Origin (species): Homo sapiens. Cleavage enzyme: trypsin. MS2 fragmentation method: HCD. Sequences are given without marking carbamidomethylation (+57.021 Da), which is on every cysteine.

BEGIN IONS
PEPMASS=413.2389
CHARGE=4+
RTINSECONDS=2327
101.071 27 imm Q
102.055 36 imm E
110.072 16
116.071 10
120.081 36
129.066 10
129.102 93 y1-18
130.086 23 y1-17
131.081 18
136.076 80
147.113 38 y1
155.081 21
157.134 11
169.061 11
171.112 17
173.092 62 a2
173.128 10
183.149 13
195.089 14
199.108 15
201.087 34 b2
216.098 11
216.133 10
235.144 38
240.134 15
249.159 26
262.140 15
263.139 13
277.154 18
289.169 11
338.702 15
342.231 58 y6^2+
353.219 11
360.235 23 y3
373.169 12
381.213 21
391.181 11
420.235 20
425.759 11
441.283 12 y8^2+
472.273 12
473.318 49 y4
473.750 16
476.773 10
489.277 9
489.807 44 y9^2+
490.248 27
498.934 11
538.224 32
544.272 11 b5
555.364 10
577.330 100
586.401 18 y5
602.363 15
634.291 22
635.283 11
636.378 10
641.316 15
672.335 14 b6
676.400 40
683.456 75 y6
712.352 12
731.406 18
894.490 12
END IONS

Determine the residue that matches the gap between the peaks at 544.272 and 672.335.
Observed difference: 128.063. Matching residue: glutamine (Q). Residue mass: 128.059.

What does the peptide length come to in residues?
15 residues in total.

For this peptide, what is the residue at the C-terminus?
Lysine, written K.

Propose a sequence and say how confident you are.
AEQSKQPPTPLLGRK
How sure: secure, 99%
Alternatives: -

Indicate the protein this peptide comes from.
Spectrin beta chain, non-erythrocytic 4 (SPTBN4, Q9H254), residues 2118 to 2132.

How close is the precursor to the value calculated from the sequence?
Calc. m/z 413.2388, error +0.3 ppm.

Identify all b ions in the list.
b2, b5 and b6.